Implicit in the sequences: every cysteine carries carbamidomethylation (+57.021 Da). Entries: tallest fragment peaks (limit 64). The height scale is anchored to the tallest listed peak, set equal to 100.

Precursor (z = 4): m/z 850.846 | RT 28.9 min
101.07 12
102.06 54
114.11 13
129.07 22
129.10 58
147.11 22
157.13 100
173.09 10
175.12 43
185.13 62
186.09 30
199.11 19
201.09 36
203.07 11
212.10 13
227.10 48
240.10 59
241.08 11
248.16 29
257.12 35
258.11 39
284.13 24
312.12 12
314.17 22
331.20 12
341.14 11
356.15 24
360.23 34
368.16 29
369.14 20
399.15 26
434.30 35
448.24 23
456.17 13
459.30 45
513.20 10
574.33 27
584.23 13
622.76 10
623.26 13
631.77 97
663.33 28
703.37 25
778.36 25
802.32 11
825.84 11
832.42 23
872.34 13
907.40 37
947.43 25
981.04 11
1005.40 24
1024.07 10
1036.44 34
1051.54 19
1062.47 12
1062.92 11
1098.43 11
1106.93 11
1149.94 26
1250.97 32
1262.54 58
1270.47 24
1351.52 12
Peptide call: ALEQQEAESDSSDTEEKDDDDDDEEDVGKR with an M+1 precursor 90%
Chemical formula: C131H203N37O69
Matched intensity: 34%
Protein match: Protein MAK16 homolog (MAK16, Q9BXY0)
Taxon: Homo sapiens
Precursor neutral mass: 3399.355 Da (M+1 peak)
Ions assigned:
m/z 175.12: y1
m/z 360.23: y3
m/z 459.30: y4
m/z 574.33: y5
m/z 703.37: y6
m/z 832.42: y7
m/z 947.43: y8
m/z 1062.47: y9
m/z 825.84: y14 2+
m/z 1005.40: y17 2+
m/z 1062.92: y18 2+
m/z 1149.94: y20 2+
m/z 1250.97: y22 2+
m/z 185.13: b2
m/z 314.17: b3
m/z 157.13: a2
m/z 101.07: immonium Q
m/z 102.06: immonium E

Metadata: Source species: Homo sapiens. Sample details: material: kidney tissue; method: LC-MS/MS, Q Exactive HF. The peptides result from digestion with trypsin. Fragmented using HCD.